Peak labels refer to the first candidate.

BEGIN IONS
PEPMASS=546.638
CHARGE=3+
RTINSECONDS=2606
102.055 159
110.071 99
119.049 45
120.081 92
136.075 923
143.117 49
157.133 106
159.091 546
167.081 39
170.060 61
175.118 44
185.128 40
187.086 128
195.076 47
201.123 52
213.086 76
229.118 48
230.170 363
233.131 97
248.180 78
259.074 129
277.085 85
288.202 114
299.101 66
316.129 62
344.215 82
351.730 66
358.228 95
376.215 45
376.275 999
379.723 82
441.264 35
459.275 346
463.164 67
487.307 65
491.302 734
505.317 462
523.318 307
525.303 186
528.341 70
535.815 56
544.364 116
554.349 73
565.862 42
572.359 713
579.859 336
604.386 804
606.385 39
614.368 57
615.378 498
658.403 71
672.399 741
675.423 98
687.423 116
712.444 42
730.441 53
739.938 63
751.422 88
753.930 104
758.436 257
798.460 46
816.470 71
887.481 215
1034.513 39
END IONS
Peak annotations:
- y1, 376.275
- y2, 491.302
- y3, 604.386
- y4, 751.422
- y4²⁺, 376.215
- b1, 358.228
- b2, 459.275
- b3, 572.359
- b4, 758.436
- b5, 887.481
- b6, 1034.513
- y4-CH4SO, 687.423
- y4-CH4SO²⁺, 344.215
- y5-CH4SO, 816.470
- b2-H2O, 441.264
- b3-H2O, 554.349
- a3, 544.364
- a4, 730.441
- precursor-CH4SO³⁺, 525.303
- int(LD-CO), 201.123
- int(LD), 229.118
- int(EM(ox)-H2O), 259.074
- int(EM(ox)), 277.085
- int(WE), 316.129
- int(WEM(ox)), 463.164
- E immonium, 102.055
- W immonium, 159.091
- tag ion, 230.170
Likeliest peptide: (tmt)-QTIWEM(ox)LDK(tmt)
Est. probability: 99%
Molecular formula: C68[13C]8H122N14[15N]2O21S
Share of listed intensity explained: 55%
Bond coverage: 8 of 8
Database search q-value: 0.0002
Protein: (Fe-S)-binding protein (DQK91_09065, A0A6P1ZGE9)
Measured neutral mass: 1636.892 Da

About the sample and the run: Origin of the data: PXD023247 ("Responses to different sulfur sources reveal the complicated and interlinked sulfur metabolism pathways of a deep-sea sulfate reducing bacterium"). The sample analysed here came from Oceanidesulfovibrio marinus. Sample conditions: run type: fraction series; strain: CS1; material: cells. The digest was prepared with trypsin. Mass spectrometer Q Exactive Plus, fragmentation HCD.